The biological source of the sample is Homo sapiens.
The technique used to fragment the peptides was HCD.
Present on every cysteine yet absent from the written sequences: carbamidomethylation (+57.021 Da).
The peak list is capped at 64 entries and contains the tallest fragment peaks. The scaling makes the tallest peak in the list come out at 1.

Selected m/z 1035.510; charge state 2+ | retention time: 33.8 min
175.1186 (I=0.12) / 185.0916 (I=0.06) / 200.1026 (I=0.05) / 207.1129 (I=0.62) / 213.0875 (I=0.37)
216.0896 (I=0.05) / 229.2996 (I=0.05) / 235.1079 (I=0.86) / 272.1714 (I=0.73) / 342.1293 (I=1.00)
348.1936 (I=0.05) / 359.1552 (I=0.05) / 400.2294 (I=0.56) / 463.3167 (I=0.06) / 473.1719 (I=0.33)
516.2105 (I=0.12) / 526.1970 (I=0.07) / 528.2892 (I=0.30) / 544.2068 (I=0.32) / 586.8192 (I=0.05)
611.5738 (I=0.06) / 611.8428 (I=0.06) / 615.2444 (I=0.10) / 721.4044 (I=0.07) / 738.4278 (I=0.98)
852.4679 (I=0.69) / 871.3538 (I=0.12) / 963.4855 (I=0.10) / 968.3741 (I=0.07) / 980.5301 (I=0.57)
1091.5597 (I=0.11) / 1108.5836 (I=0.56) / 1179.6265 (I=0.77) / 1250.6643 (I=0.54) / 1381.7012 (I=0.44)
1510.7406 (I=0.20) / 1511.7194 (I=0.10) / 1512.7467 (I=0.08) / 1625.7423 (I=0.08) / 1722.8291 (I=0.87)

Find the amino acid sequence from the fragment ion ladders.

Precursor m/z 1035.510 at 2+ works out to 2069.005 Da neutral mass.

y ladder, read from the C-terminal end, beginning with water plus a proton (19.018):
y1 175.1186: +156.1008 = R
y2 272.1714: +97.0528 = P
y3 400.2294: +128.0580 = Q
y4 528.2892: +128.0598 = Q
y6 738.4278: +210.1386 = a gap, perhaps L/I + P
y7 852.4679: +114.0401 = N
y8 980.5301: +128.0622 = Q
y9 1108.5836: +128.0535 = Q
y10 1179.6265: +71.0429 = A
y11 1250.6643: +71.0378 = A
y12 1381.7012: +131.0369 = M
y13 1510.7406: +129.0394 = E
y15 1722.8291: +212.0885 = a gap, perhaps D + P
From the final y ion to the whole peptide (MH+): 347.18 = an unread stretch

From the N-terminus, the b series, with one proton (1.007) as its origin:
b2 235.1079: +234.1006 = a gap, perhaps A + Y, or F + S, or H + P
b3 348.1936: +113.0857 = L/I

These steps get as far as [gap 234.1006]L[gap 212.0885]EMAAQQN[gap 210.1386]QQPR, leaving the gaps open. I and L are not distinguished.

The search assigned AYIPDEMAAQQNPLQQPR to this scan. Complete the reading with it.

234.1006: AY, 234.100 by calculation
212.0885: PD, 212.080 by calculation
210.1386: PL, 210.137 by calculation
Total: 2069.000 Da calculated, 2069.005 Da from the precursor.

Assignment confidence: 99%
Peaks accounted for:
y1	175.12
int(PD-CO)	185.09
int(AQ)	200.10
a2	207.11
int(PD)	213.09
b2	235.11
y2	272.17
int(PDE)	342.13
b3	348.19
y3	400.23
int(PDEM)	473.17
y4	528.29
int(PDEMA)	544.21
int(PDEMAA)	615.24
y6-NH3	721.40
y6	738.43
y7	852.47
y8	980.53
y9-NH3	1091.56
y9	1108.58
y10	1179.63
y11	1250.66
y12	1381.70
y13	1510.74
y15	1722.83